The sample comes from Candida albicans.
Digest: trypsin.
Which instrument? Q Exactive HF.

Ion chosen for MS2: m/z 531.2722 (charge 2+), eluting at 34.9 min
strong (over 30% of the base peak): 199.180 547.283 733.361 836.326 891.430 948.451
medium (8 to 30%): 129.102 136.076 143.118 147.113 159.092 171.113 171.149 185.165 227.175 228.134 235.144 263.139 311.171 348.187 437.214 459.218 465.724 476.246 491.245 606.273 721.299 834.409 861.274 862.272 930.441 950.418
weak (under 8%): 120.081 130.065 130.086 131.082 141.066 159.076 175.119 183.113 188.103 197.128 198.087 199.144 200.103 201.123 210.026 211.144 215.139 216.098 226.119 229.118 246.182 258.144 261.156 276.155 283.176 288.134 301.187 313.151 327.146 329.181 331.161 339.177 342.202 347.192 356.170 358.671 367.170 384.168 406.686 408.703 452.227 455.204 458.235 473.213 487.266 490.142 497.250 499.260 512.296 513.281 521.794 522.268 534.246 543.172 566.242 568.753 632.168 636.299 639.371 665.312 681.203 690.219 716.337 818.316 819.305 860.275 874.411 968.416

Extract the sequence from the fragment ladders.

The precursor m/z of 531.2722 at charge 2+ translates to a neutral mass of 1060.530 Da.

y series, read from the C-terminus, starting from water plus a proton (19.018):
y1 147.113: +128.095 = K
y2 261.156: +114.043 = N
y3 348.187: +87.031 = S
y4 476.246: +128.059 = Q
y5 547.283: +71.037 = A
y6 733.361: +186.078 = W
y7 834.409: +101.048 = T
y8 891.430: +57.021 = G
y9 948.451: +57.021 = G
From the last y ion to the whole peptide (MH+): 113.09 = L/I

b series, read from the N-terminus, starting from a proton (1.007):
b2 171.113: +170.106 = a gap that may be A + V, or G + L/I (this step gives no order)
b3 228.134: +57.021 = G
b4 329.181: +101.047 = T

We match the spectrum to LGGTWAQSNK, calculated mass 1060.530 Da. Note that the steps do not separate L from I.

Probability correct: 99%
Peaks accounted for:
129.102: y(1)-H2O
130.086: y(1)-NH3
131.082: internal-GT-CO
141.066: internal-GT-H2O
143.118: a(2)
147.113: y(1)
159.076: internal-GT
159.092: Imm-W
171.113: b(2)
188.103: internal-QS-CO
198.087: internal-QS-H2O
200.103: internal-AQ
216.098: internal-QS
228.134: b(3)
261.156: y(2)
288.134: internal-TW
301.187: a(4)
311.171: b(4)-H2O
329.181: b(4)
331.161: y(3)-NH3
348.187: y(3)
358.671: y(6)-NH3++
408.703: y(7)-H2O++
437.214: y(8)-H2O++
458.235: y(4)-H2O
459.218: y(4)-NH3
465.724: y(9)-H2O++
473.213: internal-WAQS
476.246: y(4)
497.250: b(5)-H2O
522.268: parent-H2O++
547.283: y(5)
716.337: y(6)-NH3
733.361: y(6)
834.409: y(7)
874.411: y(8)-NH3
891.430: y(8)
930.441: y(9)-H2O
948.451: y(9)
Likely interfering peptide: LLDDDGSAEK/2 at m/z 531.75, with b(2) 227.175, y(2) 276.155, b(3) 342.202, y(3) 347.192, y(5) 491.245, y(6) 606.273, y(7) 721.299, y(8) 836.326